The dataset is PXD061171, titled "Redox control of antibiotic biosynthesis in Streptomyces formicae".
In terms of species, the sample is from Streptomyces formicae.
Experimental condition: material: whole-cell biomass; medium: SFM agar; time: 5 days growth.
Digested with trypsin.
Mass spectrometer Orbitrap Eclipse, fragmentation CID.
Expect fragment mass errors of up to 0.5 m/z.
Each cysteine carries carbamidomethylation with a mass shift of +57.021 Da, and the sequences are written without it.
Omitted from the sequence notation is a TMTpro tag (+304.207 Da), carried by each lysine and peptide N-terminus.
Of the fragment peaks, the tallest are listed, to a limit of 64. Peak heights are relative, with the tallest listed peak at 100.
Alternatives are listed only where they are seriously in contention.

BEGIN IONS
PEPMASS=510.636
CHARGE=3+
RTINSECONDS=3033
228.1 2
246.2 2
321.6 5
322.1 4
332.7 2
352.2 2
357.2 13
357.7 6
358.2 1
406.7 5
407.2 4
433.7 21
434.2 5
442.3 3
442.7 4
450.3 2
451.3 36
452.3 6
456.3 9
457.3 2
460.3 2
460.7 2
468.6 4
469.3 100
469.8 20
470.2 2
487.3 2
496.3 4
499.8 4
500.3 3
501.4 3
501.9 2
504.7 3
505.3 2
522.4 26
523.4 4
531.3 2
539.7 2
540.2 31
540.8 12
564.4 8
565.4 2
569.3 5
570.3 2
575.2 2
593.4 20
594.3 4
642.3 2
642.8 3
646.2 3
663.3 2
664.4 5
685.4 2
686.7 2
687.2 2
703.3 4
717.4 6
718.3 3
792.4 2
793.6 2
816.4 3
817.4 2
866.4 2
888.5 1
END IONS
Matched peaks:
y1 +K 451.3
y2 +A 522.4
y3 +A 593.4
y4 +A 664.4
b4 703.3
b5++ +Y 433.7
b6++ +A 469.3
b8++ +AA 540.2
y1 M+1 452.3
y2 M+1 523.4
y3 M+1 594.3
Best candidate: GQVNYAAAK
Conf.: 0.99
Also possible: nothing close
Modified residues: only the fixed ones; Intensity explained: 57%; Source protein: 3-oxoacyl-[acyl-carrier protein] reductase (KY5_1080c, A0A291Q3K5); Position in protein: 150-158